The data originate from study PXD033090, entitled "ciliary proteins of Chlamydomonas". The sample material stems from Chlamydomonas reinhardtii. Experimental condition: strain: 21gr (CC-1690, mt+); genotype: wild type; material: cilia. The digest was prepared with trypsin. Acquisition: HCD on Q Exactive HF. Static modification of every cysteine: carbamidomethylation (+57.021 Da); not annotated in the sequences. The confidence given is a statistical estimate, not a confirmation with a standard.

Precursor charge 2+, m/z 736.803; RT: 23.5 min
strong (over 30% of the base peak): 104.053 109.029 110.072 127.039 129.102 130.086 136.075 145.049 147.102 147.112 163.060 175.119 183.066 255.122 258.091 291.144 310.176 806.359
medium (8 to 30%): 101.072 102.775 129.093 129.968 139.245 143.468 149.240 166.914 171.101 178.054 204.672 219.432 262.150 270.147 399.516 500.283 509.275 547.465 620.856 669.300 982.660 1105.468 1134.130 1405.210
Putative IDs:
- GSMEDFHCAQYK, 90%
Mods: only the fixed ones | Formula: C62H89N17O21S2 | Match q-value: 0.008 | From protein: protein-serine/threonine phosphatase (CHLRE_12g529150v5, A0A2K3D4N8) | Position in protein: 35-46 | Taxon: Chlamydomonas reinhardtii | Observed mass: 1471.591 Da | Order not shown by the fragments: G1-F6, A9-Q10
Fragment ions: 147.112 [y(1)], 310.176 [y(2)], 509.275 [y(4)], 669.300 [y(5)], 806.359 [y(6)], 129.102 [y(1)-H2O], 130.086 [y(1)-NH3], 258.091 [b(3)-H2O], 101.072 [Q immonium], 104.053 [M immonium], 110.072 [H immonium], 136.075 [Y immonium]